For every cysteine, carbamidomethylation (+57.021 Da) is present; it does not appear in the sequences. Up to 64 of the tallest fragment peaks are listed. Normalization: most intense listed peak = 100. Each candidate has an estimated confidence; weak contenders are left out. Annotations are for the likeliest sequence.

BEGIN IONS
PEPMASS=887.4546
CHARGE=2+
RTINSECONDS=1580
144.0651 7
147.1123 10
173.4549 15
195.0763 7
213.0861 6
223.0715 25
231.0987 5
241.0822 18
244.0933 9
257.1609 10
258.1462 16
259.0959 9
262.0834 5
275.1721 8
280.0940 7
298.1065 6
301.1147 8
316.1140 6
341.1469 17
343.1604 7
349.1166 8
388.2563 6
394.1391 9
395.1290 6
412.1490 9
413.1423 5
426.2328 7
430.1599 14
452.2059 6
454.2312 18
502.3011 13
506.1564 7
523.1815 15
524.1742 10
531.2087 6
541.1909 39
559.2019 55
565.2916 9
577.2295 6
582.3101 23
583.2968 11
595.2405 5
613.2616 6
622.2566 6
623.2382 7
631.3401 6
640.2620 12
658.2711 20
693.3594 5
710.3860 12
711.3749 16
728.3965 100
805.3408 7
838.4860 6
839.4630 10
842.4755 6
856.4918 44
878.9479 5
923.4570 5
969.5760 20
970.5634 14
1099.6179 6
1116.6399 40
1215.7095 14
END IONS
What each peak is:
  728.40 y6
  559.20 b5
  856.49 y7
  1116.64 y9
  541.19 b5-H2O
  658.27 b6
  969.58 y8
  241.08 b2-H2O
  454.23 internal-PENL
  341.15 internal-PEN
  711.37 y6-NH3
  258.15 y2-NH3
  1215.71 y10
  430.16 b4
  502.30 y4
  710.39 y6-H2O
  640.26 b6-H2O
  147.11 y1
  257.16 y2-H2O
  839.46 y7-NH3
  244.09 internal-NE
  259.10 b2
  412.15 b4-H2O
  275.17 y2
  301.11 internal-GNE
  343.16 internal-NEV
  144.07 a1
  805.34 b7
  298.11 b3-H2O
  631.34 y5
  531.21 a5
  388.26 y3
  838.49 y7-H2O
  1099.62 y9-NH3
  316.11 b3
  878.95 parent-NH3^2+
  231.10 a2
ID: (+42.01)-ESGNEVFIKPENLQK
Confidence: fairly confident, 90%
Next best: none in contention
Formula: C78H124N20O27
Calculated monoisotopic mass: 1772.8945 Da
Error: +0.1 ppm
Intensity explained: 72%
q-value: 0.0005
Source protein: threonine ammonia-lyase (ilvA, D5RDB3)
Protein positions: 32-46
Species: Fusobacterium nucleatum
Precursor neutral mass: 1772.895 Da
Order not shown by the fragments: E1-S2

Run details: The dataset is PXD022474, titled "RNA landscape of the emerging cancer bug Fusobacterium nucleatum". The sample comes from Fusobacterium nucleatum subsp. nucleatum ATCC 23726. Experimental condition: strain: ATCC 23726. Proteolysis was carried out with trypsin. MS/MS on Orbitrap Fusion, fragmentation by HCD.